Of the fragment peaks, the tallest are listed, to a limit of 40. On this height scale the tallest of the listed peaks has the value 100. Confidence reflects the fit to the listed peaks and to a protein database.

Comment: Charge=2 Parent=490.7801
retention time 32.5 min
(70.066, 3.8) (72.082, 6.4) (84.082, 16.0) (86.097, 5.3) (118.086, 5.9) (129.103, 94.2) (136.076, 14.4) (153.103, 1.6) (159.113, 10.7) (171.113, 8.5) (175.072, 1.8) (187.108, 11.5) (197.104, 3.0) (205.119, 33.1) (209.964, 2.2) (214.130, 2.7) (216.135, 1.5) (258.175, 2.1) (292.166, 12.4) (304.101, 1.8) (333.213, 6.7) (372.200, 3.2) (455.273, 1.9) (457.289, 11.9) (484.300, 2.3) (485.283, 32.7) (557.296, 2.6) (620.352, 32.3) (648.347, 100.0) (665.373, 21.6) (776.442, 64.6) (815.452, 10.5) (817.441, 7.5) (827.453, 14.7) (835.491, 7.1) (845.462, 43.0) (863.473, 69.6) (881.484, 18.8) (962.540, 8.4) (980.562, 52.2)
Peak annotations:
ion	m/z
y_1 +V	118.086
y_2 +S	205.119
y_3 +K	333.213
b_2 +GR	214.130
b_4 +AS	372.200
b_5 +I	485.283
b_6 +Y	648.347
b_7 +K	776.442
b_8 +S	863.473
y_2-H2O	187.108
b_2-NH3	197.104
b_8-H2O	845.462
a_5	457.289
a_6	620.352
internal-KS	216.135
internal-YK	292.166
imm. V	72.082
imm. K-NH3	84.082
imm. L/I	86.097
imm. Y	136.076
Putative IDs:
1) GRASIYKSV, 75%
2) GRASLYKSV, 20%
Mass alone cannot separate the I and L versions.

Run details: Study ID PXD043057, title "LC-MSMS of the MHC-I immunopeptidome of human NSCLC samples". The biological material was derived from Homo sapiens. The experiment did not involve protease digestion of the sample. MS/MS acquired on orbitrap.